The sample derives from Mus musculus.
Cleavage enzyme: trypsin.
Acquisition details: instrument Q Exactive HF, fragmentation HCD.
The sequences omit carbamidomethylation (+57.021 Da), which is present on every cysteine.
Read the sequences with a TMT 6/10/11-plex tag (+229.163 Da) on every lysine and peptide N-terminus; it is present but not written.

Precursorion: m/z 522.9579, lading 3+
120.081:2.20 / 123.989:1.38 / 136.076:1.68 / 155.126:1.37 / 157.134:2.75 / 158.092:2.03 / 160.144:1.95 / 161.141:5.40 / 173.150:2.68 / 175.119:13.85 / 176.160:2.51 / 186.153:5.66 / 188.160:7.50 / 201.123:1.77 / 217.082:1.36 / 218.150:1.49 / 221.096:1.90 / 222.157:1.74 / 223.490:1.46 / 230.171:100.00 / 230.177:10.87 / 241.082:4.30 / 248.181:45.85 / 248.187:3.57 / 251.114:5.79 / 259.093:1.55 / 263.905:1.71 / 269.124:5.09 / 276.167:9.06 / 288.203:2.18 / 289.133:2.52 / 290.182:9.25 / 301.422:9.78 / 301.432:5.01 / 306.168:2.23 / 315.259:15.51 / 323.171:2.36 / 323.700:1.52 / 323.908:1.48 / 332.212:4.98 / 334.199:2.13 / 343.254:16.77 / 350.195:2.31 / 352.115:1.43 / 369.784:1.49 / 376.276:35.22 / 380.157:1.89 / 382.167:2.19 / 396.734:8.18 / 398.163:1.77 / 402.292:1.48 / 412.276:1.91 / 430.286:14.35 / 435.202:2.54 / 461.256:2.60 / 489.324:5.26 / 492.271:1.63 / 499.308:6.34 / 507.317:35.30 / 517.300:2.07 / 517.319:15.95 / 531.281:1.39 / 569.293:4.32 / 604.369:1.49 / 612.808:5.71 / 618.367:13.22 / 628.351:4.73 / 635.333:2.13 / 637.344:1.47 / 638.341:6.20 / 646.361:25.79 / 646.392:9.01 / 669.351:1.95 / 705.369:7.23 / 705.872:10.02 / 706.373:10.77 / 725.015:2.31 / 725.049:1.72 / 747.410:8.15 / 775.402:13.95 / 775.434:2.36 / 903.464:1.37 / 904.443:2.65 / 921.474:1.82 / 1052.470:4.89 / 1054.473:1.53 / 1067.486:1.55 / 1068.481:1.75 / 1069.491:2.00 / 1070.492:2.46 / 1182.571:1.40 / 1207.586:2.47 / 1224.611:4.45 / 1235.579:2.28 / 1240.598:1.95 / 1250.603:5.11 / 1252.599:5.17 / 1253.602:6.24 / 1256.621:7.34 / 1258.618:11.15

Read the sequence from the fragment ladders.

The precursor, m/z 522.9579 with charge state 3+, has neutral mass 1565.852 Da.

Stepping through the y ions from the C-terminus, beginning from water plus a proton (19.018):
y1 376.276: +357.258 = K(+229.16)
y2 507.317: +131.041 = M
y(n) 1224.611: +717.294 = an unread stretch
From the last y ion up to MH+: 342.25 = L/I with the terminal +229.16

b ladder from the N-terminus, baseline proton = 1.007:
b1 343.254: +342.247 = L/I with the terminal +229.16
b2 430.286: +87.032 = S
b3 517.319: +87.033 = S
b4 646.361: +129.042 = E
b5 775.402: +129.041 = E
b6 904.443: +129.041 = E
Last b ion to whole peptide (MH+, less water): 644.41 = an unread stretch

Between the cleavages of b 904.443 and y 507.317, by the precursor mass: 156.11 = R

Record: peptide ISSEEERMK, matched; mass 1565.849 Da, calculated. Note that the steps do not separate L from I.

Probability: 0.99
Assigned peaks:
ion	m/z
whole tag	230.171
a1	315.259
y3-NH3++	323.700
y3++	332.212
b1	343.254
y1	376.276
y4++	396.734
a2	402.292
b2-H2O	412.276
b2	430.286
y5++	461.256
a3	489.324
b3-H2O	499.308
y2	507.317
b3	517.319
y7++	569.293
y8++	612.808
a4	618.367
b4-H2O	628.351
b4	646.361
y3-NH3	646.392
a5	747.410
b5	775.402
y4-NH3	775.434
b6	904.443
y8-NH3	1207.586
y8	1224.611